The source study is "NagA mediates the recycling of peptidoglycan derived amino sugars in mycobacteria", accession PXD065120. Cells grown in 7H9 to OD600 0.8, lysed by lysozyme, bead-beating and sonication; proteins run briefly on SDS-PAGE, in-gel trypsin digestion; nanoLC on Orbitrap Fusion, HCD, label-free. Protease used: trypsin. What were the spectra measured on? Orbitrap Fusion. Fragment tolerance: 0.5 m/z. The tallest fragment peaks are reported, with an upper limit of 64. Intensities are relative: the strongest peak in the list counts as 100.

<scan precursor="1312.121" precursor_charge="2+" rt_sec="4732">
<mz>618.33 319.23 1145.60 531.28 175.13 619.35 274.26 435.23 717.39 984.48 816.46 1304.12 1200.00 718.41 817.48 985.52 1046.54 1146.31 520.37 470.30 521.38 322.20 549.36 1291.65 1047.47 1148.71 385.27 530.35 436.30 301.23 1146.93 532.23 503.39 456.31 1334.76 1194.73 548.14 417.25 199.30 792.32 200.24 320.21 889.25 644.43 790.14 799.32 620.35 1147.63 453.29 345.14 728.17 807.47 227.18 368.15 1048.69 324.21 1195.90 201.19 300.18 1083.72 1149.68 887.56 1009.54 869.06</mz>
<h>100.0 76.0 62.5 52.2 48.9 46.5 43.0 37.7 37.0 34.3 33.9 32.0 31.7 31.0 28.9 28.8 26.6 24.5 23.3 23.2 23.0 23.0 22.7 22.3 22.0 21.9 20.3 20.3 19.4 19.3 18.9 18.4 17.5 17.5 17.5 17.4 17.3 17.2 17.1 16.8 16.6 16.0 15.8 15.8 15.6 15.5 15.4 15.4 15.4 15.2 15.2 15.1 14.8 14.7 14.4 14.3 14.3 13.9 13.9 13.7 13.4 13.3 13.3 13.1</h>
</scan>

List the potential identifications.
LLTGYIGEHYADEDMVVVSPDSGR (confident)

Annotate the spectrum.
175.13 [y1]; 199.30 [a2]; 227.18 [b2]; 300.18 [a3]; 319.23 [y3]; 385.27 [b4]; 417.25 [y4-NH3]; 520.37 [a5]; 530.35 [b5-H2O]; 531.28 [y5]; 532.23 [y5 iso1]; 618.33 [y6]; 619.35 [y6 iso1]; 717.39 [y7]; 816.46 [y8]; 984.48 [b9]; 1046.54 [y10]; 1047.47 [y10 iso1]; 1147.63 [b10]; 1148.71 [y21++]

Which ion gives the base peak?
m/z: 618.33 | Ion: y6 | Description: the last 6 residues (SPDSGR), charge 1+

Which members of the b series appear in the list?
b2, b4, b9 and b10.

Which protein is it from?
Ribose-phosphate pyrophosphokinase (prs, I7FK71), residues 158 to 181.

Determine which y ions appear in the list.
y1, y3, y5, y6, y7, y8, y10 and y21.